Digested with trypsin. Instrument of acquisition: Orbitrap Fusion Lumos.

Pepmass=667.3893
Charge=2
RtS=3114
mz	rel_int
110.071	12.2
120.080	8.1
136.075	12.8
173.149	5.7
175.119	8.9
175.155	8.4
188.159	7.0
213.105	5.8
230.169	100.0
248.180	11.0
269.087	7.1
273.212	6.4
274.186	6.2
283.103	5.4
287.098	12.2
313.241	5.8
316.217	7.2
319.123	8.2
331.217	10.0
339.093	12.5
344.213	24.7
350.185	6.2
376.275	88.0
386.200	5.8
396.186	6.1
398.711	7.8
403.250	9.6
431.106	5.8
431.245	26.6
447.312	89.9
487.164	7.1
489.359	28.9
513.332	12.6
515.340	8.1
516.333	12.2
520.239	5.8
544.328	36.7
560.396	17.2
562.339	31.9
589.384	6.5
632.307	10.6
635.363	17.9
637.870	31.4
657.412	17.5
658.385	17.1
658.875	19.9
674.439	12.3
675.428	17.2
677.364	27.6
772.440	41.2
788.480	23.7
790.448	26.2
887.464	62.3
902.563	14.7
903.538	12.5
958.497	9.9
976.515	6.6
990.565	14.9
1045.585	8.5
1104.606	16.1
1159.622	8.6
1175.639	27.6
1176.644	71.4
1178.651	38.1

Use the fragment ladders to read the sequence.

A precursor at m/z 667.3893 with charge 2+ means a neutral mass of 1332.764 Da.

For the y series, read from the C-terminus and start from water plus a proton (19.018):
y1 376.275: +357.257 = K(+229.16)
y2 447.312: +71.037 = A
y3 562.339: +115.027 = D
y4 677.364: +115.025 = D
y5 790.448: +113.084 = L/I
y6 903.538: +113.090 = L/I
y7 990.565: +87.027 = S
The gap from the last y ion to the whole peptide (MH+) is 343.21, which corresponds to N with the terminal +229.16

b ladder as read from the N-terminus, with a proton (1.007) as the base:
b1 344.213: +343.206 = N with the terminal +229.16
b2 431.245: +87.032 = S
b3 544.328: +113.083 = L/I
b4 657.412: +113.084 = L/I
b5 772.440: +115.028 = D
b6 887.464: +115.024 = D
b7 958.497: +71.033 = A
From the last b ion to the whole peptide (MH+, less water): 357.26 = K(+229.16)

Answer: the peptide is [+229.1629]-NSLIDDAK[+229.1629], with calculated mass 1332.765 Da. Note that the steps do not separate L from I.

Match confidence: high
Annotated peaks: 230.169 is tag ion | 316.217 is a1 | 344.213 is b1 | 376.275 is y1 | 403.250 is a2 | 431.245 is b2 | 447.312 is y2 | 516.333 is a3 | 544.328 is b3 | 562.339 is y3 | 657.412 is b4 | 658.385 is p-18^2 | 658.875 is p-17^2 | 677.364 is y4 | 772.440 is b5 | 790.448 is y5 | 887.464 is b6 | 903.538 is y6 | 958.497 is b7 | 990.565 is y7